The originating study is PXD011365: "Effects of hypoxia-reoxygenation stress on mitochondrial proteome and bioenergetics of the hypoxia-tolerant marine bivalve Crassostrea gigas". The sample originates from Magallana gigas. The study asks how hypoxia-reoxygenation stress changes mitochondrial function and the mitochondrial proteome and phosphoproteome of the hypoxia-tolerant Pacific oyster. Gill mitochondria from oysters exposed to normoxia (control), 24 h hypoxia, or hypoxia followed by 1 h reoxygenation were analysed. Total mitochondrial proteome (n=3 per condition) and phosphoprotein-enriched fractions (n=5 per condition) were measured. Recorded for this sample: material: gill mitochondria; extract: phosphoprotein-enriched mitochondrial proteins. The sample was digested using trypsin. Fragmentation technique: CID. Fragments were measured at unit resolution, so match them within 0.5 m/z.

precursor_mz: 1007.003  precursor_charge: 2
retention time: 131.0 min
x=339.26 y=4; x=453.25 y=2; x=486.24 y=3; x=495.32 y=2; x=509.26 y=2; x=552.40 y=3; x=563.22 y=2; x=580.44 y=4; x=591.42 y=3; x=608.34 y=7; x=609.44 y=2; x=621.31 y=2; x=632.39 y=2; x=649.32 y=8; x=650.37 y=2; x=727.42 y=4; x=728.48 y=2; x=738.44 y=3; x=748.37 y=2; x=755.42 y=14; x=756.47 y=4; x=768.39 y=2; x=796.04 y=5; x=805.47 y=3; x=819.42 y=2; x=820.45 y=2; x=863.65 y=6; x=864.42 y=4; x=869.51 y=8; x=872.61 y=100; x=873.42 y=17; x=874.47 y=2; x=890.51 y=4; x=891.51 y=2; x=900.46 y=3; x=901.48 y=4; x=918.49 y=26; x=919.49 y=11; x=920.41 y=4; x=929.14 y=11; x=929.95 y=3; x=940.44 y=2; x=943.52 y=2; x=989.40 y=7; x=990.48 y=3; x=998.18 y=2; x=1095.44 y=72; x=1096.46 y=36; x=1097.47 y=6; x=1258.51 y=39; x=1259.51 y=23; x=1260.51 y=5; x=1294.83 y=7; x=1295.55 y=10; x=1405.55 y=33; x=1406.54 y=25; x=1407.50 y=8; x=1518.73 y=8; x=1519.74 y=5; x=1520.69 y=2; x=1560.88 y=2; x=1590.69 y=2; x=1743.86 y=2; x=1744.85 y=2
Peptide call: VGLPQIFYPETTDVYDR - confident
Modified residues: none; Molecular formula: C93H137N21O29; Explained intensity: 80%; Backbone bonds with an ion: 10 of 16; Neutral mass: 2011.991 Da; Order taken from the database: V1-G2, P4-Q5, P9-E10, T12-D13, Y15-R17
Identified fragments: 339.26 (a_4), 453.25 (y_3), 495.32 (b_5), 552.40 (y_4), 580.44 (a_6), 591.42 (b_6-NH3), 608.34 (b_6), 609.44 (b_6+i), 649.32 (y_5-H2O), 650.37 (y_5-H2O+i), 727.42 (a_7), 738.44 (b_7-NH3), 755.42 (b_7), 756.47 (b_7+i), 768.39 (y_6), 869.51 (y_7), 872.61 (y_14²⁺), 890.51 (a_8), 900.46 (b_8-H2O), 901.48 (b_8-NH3), 918.49 (b_8), 919.49 (b_8+i), 929.14 (y_15²⁺), 998.18 (prec-H2O²⁺), 1095.44 (y_9), 1096.46 (y_9+i), 1258.51 (y_10), 1259.51 (y_10+i), 1405.55 (y_11), 1406.54 (y_11+i), 1518.73 (y_12), 1519.74 (y_12+i)